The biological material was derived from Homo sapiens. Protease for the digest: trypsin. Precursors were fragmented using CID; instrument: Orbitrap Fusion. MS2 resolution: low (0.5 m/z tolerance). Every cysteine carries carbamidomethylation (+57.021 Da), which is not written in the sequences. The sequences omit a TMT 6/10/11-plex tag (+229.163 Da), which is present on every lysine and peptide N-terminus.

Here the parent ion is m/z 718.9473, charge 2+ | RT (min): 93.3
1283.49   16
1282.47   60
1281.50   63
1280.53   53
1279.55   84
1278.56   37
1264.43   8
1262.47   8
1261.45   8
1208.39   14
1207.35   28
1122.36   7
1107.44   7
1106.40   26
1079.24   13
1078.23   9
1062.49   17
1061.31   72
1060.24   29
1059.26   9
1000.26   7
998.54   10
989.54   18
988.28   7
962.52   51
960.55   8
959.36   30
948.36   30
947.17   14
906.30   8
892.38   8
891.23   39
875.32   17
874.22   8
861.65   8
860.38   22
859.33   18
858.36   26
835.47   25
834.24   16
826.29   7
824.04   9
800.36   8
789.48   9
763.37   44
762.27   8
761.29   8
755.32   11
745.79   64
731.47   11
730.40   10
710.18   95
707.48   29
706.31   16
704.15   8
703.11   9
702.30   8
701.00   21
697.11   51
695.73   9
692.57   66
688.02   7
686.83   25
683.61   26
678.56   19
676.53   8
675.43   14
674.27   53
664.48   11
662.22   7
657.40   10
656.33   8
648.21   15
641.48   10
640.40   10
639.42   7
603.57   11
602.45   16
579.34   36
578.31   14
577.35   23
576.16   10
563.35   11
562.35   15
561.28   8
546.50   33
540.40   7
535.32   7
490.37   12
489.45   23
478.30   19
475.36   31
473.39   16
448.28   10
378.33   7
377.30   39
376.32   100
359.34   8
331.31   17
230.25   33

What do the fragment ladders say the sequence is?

The neutral mass is 1435.880 Da for the 2+ precursor at m/z 718.9473.

y series, reading in from the C-terminus, initial value water plus a proton (19.018):
y1 376.32: +357.30 = K(+229.16)
y2 475.36: +99.04 = V
y3 546.50: +71.14 = A
y4 674.27: +127.77 = Q
y5 745.79: +71.52 = A
y6 858.36: +112.57 = L/I
MH+ minus the last y ion: 578.53 = possibly W + Y, after taking off the terminal +229.16

We read the b series from the N-terminus, starting from a proton (1.007):
b1 331.31: +330.30 = T with the terminal +229.16
b2 478.30: +146.99 = F
b3 579.34: +101.04 = T
b4 692.57: +113.23 = L/I
b5 763.37: +70.80 = A
b7 962.52: +199.15 = possibly A + Q
Remainder from the last b ion to MH+ minus water: 456.36 = possibly K(+229.16) + V

Matched to TFTLAQAVK, 1435.880 Da calc. Telling L from I takes more than these masses.

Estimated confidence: 99%
Peak labels:
ion	m/z
y1	376.32
y2	475.36
y3	546.50
y4	674.27
y5	745.79
y6	858.36
b1	331.31
b2	478.30
b3	579.34
b4	692.57
b5	763.37
b7	962.52
y4-H2O	656.33
y4-NH3	657.40
b3-H2O	561.28
prec-H2O^2+	710.18
y4 isotope	675.43
y6 isotope	859.33